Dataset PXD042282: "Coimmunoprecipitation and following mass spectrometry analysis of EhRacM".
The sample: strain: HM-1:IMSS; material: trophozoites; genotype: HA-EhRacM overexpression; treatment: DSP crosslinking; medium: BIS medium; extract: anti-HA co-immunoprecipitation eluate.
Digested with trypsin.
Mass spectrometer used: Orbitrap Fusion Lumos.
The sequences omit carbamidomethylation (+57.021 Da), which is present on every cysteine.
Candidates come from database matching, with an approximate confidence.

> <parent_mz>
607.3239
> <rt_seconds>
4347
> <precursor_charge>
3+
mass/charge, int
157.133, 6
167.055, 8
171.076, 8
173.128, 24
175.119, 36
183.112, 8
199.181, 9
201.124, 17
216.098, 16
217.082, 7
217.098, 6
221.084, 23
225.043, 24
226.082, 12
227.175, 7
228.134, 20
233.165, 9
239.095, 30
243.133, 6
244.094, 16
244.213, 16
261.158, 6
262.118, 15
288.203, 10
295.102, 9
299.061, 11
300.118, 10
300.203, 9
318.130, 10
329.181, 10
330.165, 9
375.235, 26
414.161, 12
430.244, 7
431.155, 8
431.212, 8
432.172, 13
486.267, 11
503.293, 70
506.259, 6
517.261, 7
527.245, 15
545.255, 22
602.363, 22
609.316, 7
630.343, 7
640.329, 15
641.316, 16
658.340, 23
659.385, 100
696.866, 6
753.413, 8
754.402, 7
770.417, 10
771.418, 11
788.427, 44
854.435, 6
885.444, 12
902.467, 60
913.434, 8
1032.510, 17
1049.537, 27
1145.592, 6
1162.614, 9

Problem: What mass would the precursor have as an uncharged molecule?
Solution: By the relation M = (m/z − 1.00728) × 3, M is 1818.950 Da.

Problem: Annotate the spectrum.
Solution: 173.128 [int. SI-CO] | 175.119 [y1] | 183.112 [int. SI-H2O] | 199.181 [int. IL-CO] | 201.124 [int. SI] | 216.098 [int. NT] | 217.082 [int. SE] | 226.082 [int. NE-H2O] | 227.175 [int. IL] | 228.134 [b2] | 233.165 [int. LF-CO] | 243.133 [int. EI] | 244.094 [int. NE] | 261.158 [int. LF] | 262.118 [int. FN] | 288.203 [y2] | 300.118 [int. TSE-H2O] | 318.130 [int. TSE] | 329.181 [b3] | 330.165 [int. SEI] | 375.235 [y3] | 431.212 [int. TSEI] | 432.172 [int. NTSE] | 486.267 [y4-NH3] | 503.293 [y4] | 517.261 [a5] | 527.245 [b5-H2O] | 545.255 [b5] | 602.363 [y5] | 630.343 [a6] | 640.329 [b6-H2O] | 641.316 [b6-NH3] | 658.340 [b6] | 659.385 [y6] | 753.413 [b7-H2O] | 754.402 [b7-NH3] | 770.417 [y7-H2O] | 771.418 [b7] | 788.427 [y7] | 885.444 [y8-NH3] | 902.467 [y8] | 1032.510 [y9-NH3] | 1049.537 [y9] | 1145.592 [y10-NH3] | 1162.614 [y10]

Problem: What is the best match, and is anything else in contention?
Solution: INTSEILFNEGVQSIR
How sure: 99%

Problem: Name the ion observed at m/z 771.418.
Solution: Peak m/z 771.418 -> b7: the first 7 residues (INTSEIL), charge 1+.

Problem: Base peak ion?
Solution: The peak at m/z 659.385 is the ion y6, which here means the last 6 residues (GVQSIR), charge 1+.

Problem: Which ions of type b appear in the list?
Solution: b2, b3, b5, b6 and b7.